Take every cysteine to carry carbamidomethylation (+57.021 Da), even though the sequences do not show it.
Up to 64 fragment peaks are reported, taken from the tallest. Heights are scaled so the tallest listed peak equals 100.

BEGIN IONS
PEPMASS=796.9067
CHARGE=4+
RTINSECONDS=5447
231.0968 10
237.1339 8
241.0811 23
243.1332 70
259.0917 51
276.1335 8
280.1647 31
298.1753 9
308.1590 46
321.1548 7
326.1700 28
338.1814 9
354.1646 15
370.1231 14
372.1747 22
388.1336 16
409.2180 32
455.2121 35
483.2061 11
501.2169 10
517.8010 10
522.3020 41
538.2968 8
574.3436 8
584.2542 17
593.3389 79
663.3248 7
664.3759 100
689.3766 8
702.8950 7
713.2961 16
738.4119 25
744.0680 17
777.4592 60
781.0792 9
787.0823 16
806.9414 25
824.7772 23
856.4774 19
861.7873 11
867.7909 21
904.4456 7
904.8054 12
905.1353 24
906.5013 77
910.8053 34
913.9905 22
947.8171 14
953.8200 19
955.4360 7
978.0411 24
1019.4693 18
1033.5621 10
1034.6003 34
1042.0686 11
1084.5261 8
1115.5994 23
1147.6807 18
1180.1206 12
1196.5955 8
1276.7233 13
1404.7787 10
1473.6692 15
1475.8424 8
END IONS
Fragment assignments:
338.1814 y2
409.2180 y3
522.3020 y4
593.3389 y5
664.3759 y6
777.4592 y7
906.5013 y8
1034.6003 y9
517.8010 y9²⁺
1147.6807 y10
574.3436 y10²⁺
1276.7233 y11
1404.7787 y12
702.8950 y12²⁺
738.4119 y13²⁺
806.9414 y14²⁺
538.2968 y14³⁺
856.4774 y15²⁺
913.9905 y16²⁺
978.0411 y17²⁺
1042.0686 y18²⁺
1115.5994 y19²⁺
744.0680 y19³⁺
1180.1206 y20²⁺
787.0823 y20³⁺
824.7772 y21³⁺
867.7909 y22³⁺
910.8053 y23³⁺
953.8200 y24³⁺
326.1700 b3
455.2121 b4
584.2542 b5
713.2961 b6
1473.6692 b12
1019.4693 b17²⁺
321.1548 y2-NH3
308.1590 b3-H2O
298.1753 a3
231.0968 internal-EE-CO
237.1339 internal-VH
241.0811 internal-EE-H2O
243.1332 internal-LE
259.0917 internal-EE
276.1335 internal-FQ
354.1646 internal-LEE-H2O
370.1231 internal-EEE-H2O
372.1747 internal-LEE
388.1336 internal-EEE
501.2169 internal-LEEE
Rank 1: [-17.0265]-QTLEEELEFQKDVHAQELKELAALAYR - secure
Modifications: cyclisation to pyroglutamate on the N-terminus
Mass error: -3.5 ppm
Share of listed intensity explained: 88%
Bond coverage: 23 of 26
Observed mass: 3183.598 Da

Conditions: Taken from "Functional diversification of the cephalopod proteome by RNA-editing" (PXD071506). Organisms in this study: Homo sapiens and Doryteuthis pealeii. Enzyme used for proteolysis: trypsin. The fragmentation method was HCD, and the measurements were made on Orbitrap Exploris 480.